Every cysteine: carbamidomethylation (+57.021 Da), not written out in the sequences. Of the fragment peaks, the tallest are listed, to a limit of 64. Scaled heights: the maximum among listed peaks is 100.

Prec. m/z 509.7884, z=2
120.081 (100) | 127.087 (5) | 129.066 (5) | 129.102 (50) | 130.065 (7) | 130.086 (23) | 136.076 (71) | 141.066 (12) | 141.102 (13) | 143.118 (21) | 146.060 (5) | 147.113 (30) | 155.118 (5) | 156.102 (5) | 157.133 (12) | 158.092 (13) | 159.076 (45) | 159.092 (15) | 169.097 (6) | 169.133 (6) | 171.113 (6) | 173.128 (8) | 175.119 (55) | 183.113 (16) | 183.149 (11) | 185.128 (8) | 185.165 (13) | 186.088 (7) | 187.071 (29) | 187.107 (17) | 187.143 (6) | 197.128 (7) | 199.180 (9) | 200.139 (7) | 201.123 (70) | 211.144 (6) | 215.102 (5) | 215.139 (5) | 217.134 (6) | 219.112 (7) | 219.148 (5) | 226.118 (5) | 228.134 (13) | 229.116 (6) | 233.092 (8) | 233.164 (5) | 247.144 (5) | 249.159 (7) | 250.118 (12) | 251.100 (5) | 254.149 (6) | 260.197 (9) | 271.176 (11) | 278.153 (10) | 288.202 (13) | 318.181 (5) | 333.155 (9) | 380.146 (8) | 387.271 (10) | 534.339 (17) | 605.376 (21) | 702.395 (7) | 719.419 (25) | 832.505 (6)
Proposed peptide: DALNAFVIR (99%)
Elemental formula: C46H75N13O13
Precursor mass error: +1.5 ppm
Explained intensity: 38%
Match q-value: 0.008
Neutral mass: 1017.562 Da
Order not shown by the fragments: D1-A2
Ion assignments:
120.081 (100) <Imm-F> | 127.087 (5) <unassigned> | 129.066 (5) <unassigned> | 129.102 (50) <unassigned> | 130.065 (7) <unassigned> | 130.086 (23) <unassigned> | 136.076 (71) <unassigned> | 141.066 (12) <unassigned> | 141.102 (13) <unassigned> | 143.118 (21) <unassigned> | 146.060 (5) <unassigned> | 147.113 (30) <unassigned> | 155.118 (5) <unassigned> | 156.102 (5) <unassigned> | 157.133 (12) <unassigned> | 158.092 (13) <y1-NH3> | 159.076 (45) <a2> | 159.092 (15) <unassigned> | 169.097 (6) <unassigned> | 169.133 (6) <unassigned> | 171.113 (6) <unassigned> | 173.128 (8) <unassigned> | 175.119 (55) <y1> | 183.113 (16) <unassigned> | 183.149 (11) <unassigned> | 185.128 (8) <unassigned> | 185.165 (13) <unassigned> | 186.088 (7) <unassigned> | 187.071 (29) <b2> | 187.107 (17) <unassigned> | 187.143 (6) <unassigned> | 197.128 (7) <unassigned> | 199.180 (9) <unassigned> | 200.139 (7) <unassigned> | 201.123 (70) <unassigned> | 211.144 (6) <unassigned> | 215.102 (5) <unassigned> | 215.139 (5) <unassigned> | 217.134 (6) <unassigned> | 219.112 (7) <unassigned> | 219.148 (5) <unassigned> | 226.118 (5) <unassigned> | 228.134 (13) <unassigned> | 229.116 (6) <unassigned> | 233.092 (8) <unassigned> | 233.164 (5) <unassigned> | 247.144 (5) <unassigned> | 249.159 (7) <unassigned> | 250.118 (12) <unassigned> | 251.100 (5) <unassigned> | 254.149 (6) <unassigned> | 260.197 (9) <unassigned> | 271.176 (11) <y2-NH3> | 278.153 (10) <unassigned> | 288.202 (13) <y2> | 318.181 (5) <AFV internal> | 333.155 (9) <NAF internal> | 380.146 (8) <unassigned> | 387.271 (10) <y3> | 534.339 (17) <y4> | 605.376 (21) <y5> | 702.395 (7) <y6-NH3> | 719.419 (25) <y6> | 832.505 (6) <y7>

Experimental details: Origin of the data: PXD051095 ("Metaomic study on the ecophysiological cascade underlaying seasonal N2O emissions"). The sample: organism: wastewater treatment plant microbial community; extract: total protein, tryptic peptides. Digestion protease: trypsin. Instrument = Q Exactive Plus; fragmentation = HCD.